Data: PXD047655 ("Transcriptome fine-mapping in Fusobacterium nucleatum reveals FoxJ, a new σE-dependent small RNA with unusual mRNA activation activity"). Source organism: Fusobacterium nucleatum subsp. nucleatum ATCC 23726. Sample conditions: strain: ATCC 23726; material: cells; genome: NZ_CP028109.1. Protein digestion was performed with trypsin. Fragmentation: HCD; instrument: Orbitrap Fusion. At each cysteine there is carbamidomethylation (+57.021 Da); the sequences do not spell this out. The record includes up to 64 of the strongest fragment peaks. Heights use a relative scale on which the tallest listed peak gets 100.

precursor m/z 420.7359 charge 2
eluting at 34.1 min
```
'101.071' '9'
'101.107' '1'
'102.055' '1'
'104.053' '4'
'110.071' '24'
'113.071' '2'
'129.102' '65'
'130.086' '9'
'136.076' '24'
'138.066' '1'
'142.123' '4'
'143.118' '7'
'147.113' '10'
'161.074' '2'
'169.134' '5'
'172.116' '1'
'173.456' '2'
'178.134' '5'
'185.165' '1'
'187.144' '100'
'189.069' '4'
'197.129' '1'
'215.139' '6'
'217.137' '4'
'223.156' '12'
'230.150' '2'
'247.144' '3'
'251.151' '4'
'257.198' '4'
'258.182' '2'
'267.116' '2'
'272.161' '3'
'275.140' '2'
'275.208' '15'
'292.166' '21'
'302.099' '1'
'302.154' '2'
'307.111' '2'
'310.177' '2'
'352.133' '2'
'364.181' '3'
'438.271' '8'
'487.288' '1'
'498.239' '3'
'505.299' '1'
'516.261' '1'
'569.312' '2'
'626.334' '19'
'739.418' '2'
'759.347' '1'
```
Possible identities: {"TLGMYKK": 0.99}
PTMs: none; Precursor error: -0.3 ppm; Share of listed intensity explained: 74%; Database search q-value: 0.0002; Organism: Fusobacterium nucleatum; Measured neutral mass: 839.457 Da
Annotated peaks:
187.144 → a2
129.102 → y1-H2O
136.076 → Imm-Y
292.166 → internal-YK
626.334 → y5
275.208 → y2
147.113 → y1
130.086 → y1-NH3
438.271 → y3
215.139 → b2
257.198 → y2-H2O
104.053 → Imm-M
189.069 → internal-GM
272.161 → b3
161.074 → internal-GM-CO
739.418 → y6
352.133 → internal-GMY
302.154 → internal-LGM
258.182 → y2-NH3
569.312 → y4
101.107 → Imm-K
197.129 → b2-H2O